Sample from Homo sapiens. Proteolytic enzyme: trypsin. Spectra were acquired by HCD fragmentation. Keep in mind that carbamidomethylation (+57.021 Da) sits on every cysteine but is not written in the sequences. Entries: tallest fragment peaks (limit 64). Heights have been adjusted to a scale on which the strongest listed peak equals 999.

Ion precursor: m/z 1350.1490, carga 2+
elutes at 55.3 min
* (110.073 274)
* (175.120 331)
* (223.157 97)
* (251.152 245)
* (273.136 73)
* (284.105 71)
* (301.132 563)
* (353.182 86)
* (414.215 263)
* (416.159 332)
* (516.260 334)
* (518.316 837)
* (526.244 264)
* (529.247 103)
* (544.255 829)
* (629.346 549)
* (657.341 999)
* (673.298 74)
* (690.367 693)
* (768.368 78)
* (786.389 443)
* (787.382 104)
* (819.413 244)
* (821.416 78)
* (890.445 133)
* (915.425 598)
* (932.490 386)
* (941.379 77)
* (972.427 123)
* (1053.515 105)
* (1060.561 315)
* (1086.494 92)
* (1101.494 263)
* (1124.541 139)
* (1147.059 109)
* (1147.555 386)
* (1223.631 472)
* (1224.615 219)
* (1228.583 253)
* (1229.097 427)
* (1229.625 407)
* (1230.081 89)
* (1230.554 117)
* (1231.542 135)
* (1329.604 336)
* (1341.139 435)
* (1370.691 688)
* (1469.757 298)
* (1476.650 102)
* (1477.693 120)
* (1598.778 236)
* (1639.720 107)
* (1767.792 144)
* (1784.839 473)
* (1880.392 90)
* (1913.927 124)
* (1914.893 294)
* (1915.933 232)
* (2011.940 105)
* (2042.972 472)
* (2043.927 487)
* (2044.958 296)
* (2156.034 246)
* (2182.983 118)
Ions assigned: 175.120 = y(1), 518.316 = y(4), 690.367 = y(6), 819.413 = y(7), 932.490 = y(8), 1060.561 = y(9), 1223.631 = y(10), 1370.691 = y(11), 1469.757 = y(12), 1598.778 = y(13), 1784.839 = y(15), 1913.927 = y(16), 2042.972 = y(17), 2156.034 = y(18), 1147.059 = y(19)^2, 1228.583 = y(20)^2, 544.255 = b(4), 657.341 = b(5), 786.389 = b(6), 915.425 = b(7), 972.427 = b(8), 1101.494 = b(9), 1230.554 = b(10), 1329.604 = b(11), 1476.650 = b(12), 1639.720 = b(13), 1767.792 = b(14), 526.244 = b(4)-18, 768.368 = b(6)-18, 516.260 = a(4), 629.346 = a(5), 1341.139 = precursor-18^2, 223.157 = int HI-28, 251.152 = int HI, 273.136 = int YH-28, 301.132 = int YH, 414.215 = int YHI, 416.159 = int DYH, 529.247 = int DYHI, 110.073 = immonium H
Peptide call: KDYHIEEGEEVFYQLEGDMVLR
Confidence: 0.98
Alternative assignments: none close
Mods: none; Molecular formula: C120H179N29O40S; Theoretical neutral mass: 2698.2585 Da; Explained intensity: 76%; Cleavages seen: 17 of 21; From protein: 3-hydroxyanthranilate 3,4-dioxygenase (HAAO, P46952); Position in protein: 44-65; Measured neutral mass: 2698.283 Da; Order taken from the database: K1-D2, G17-D18, M19-L21